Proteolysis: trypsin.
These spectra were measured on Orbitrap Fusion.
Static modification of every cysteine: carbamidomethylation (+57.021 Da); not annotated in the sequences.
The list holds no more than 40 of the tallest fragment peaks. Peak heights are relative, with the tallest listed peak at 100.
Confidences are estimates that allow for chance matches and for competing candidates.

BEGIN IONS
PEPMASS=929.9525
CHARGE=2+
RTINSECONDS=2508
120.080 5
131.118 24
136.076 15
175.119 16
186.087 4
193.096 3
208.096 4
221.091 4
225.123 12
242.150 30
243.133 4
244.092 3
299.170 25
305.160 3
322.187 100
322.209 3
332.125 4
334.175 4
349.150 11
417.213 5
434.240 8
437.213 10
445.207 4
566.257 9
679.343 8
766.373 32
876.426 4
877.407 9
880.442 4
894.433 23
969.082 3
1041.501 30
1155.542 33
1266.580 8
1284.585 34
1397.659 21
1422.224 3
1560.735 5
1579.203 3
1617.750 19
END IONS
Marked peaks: 175.119: y1, 322.187: y2, 437.213: y3, 566.257: y4, 679.343: y5, 766.373: y6, 894.433: y7, 1041.501: y8, 1155.542: y9, 1284.585: y10, 1397.659: y11, 1560.735: y12, 1617.750: y13, 242.150: b2, 299.170: b3, 305.160: y2-NH3, 876.426: y7-H2O, 877.407: y7-NH3, 1266.580: y10-H2O, 225.123: b2-NH3, 445.207: b4-NH3, 186.087: QG internal, 193.096: GY-CO internal, 221.091: GY internal, 243.133: LE internal, 244.092: EN internal, 334.175: GYL internal, 349.150: QGY internal, 120.080: imm. F, 136.076: imm. Y
Peptide call: LQGYLENFQSIEDFR
Probability: 0.99
Competing matches: nothing close
Elemental formula: C84H123N21O27; Calculated mass: 1857.8897 Da; Mass error: +0.4 ppm; Backbone bonds with an ion: 13 of 14; Observed mass: 1857.890 Da; Order not fixed by the main ion series: L1-Q2